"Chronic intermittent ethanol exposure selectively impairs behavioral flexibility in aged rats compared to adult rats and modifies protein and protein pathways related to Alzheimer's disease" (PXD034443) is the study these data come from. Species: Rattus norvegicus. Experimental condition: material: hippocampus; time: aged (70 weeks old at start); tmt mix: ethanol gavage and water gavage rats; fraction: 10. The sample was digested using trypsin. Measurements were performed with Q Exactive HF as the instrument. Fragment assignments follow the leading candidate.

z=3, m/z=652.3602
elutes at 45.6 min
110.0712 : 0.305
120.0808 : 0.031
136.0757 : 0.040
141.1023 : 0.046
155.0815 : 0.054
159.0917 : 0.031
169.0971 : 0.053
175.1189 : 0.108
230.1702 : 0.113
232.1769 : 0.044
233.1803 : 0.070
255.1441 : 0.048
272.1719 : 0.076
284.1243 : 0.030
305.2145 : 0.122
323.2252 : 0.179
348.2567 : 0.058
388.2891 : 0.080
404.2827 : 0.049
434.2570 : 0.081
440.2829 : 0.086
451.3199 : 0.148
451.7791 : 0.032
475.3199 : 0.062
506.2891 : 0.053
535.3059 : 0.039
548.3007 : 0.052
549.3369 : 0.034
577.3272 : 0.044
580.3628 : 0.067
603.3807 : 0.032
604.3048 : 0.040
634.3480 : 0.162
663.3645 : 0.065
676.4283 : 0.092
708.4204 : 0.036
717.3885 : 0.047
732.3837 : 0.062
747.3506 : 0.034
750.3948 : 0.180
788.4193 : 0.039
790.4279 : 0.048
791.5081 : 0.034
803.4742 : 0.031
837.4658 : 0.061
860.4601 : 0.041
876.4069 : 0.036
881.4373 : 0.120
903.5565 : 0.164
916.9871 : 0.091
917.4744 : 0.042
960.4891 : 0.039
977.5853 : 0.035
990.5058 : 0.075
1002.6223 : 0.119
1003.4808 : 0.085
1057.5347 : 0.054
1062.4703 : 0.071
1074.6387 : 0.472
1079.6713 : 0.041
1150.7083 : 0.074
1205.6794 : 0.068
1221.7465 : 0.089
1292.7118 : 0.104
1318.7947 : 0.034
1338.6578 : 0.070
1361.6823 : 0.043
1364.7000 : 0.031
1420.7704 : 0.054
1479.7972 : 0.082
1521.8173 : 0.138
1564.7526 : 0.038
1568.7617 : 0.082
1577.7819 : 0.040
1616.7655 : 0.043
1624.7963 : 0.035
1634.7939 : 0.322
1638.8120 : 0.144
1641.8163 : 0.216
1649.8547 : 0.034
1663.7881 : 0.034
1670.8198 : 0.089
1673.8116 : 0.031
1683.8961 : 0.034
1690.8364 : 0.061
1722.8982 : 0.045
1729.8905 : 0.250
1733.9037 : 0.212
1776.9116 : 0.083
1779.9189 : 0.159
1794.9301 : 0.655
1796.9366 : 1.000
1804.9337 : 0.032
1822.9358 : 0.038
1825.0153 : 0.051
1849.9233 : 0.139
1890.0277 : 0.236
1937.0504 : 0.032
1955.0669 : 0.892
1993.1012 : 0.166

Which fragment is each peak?
175.1189 y1 +R | 272.1719 y2 +P | 791.5081 y4 +SK[+304.2071] | 977.5853 y5 +W | 1074.6387 y6 +P | 1205.6794 y7 +M | 1292.7118 y8 +S | 1420.7704 y9 +Q | 1521.8173 y10 +T | 434.2570 b1 +[+304.2071]-E | 535.3059 b2 +T | 663.3645 b3 +Q | 750.3948 b4 +S | 881.4373 b5 +M | 1683.8961 b9 | 255.1441 y2-NH3 | 732.3837 b4-H2O | 1955.0669 p | 159.0917 W immonium | 305.2145 tag ion

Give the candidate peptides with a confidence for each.
1. [+304.2071]-ETQSMPWSK[+304.2071]PR [secure, 99%]

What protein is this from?
Mitochondrial import inner membrane translocase subunit Tim23 (Timm23, O35093), residues 102 to 112 (shared; other genes: 1).

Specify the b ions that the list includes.
b1, b2, b3, b4, b5 and b9.

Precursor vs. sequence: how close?
Calc. m/z 652.3603, error -0.2 ppm.